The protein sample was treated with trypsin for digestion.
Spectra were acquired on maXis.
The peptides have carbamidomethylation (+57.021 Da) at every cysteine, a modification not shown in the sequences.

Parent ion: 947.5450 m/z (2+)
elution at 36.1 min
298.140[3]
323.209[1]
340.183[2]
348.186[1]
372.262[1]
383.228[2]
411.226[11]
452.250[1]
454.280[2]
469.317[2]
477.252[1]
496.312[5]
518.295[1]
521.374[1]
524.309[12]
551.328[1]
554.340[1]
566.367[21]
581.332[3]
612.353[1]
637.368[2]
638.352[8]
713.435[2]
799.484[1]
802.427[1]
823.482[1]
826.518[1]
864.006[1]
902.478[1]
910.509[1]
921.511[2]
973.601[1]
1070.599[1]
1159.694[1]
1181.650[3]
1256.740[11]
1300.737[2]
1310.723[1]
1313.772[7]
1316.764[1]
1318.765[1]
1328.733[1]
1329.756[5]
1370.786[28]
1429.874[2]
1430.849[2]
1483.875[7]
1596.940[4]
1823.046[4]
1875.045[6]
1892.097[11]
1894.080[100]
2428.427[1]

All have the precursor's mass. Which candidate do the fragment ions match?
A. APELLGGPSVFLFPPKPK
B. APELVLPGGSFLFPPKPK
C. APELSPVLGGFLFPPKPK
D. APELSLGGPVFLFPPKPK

The answer is A, APELLGGPSVFLFPPKPK. Ion matches (b and y): 21 for A, 14 for B, 14 for C and 14 for D.

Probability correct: 0.99
Peaks accounted for: parent = 1894.08, y13 = 1370.79, y5 = 566.37, b5 = 524.31, y11 = 1256.74, b4 = 411.23, b7 = 638.35, y12 = 1313.77, y14 = 1483.88, a5 = 496.31, y17 = 1823.05, y15 = 1596.94, b12 = 1181.65, b6 = 581.33, b3 = 298.14, y4 = 469.32, b10 = 921.51, a4 = 383.23, a13 = 1300.74, y6 = 713.44, y3 = 372.26, b13-H2O = 1310.72, b13 = 1328.73, internal PPK = 323.21, y10 = 1159.69, y8 = 973.60, y7 = 826.52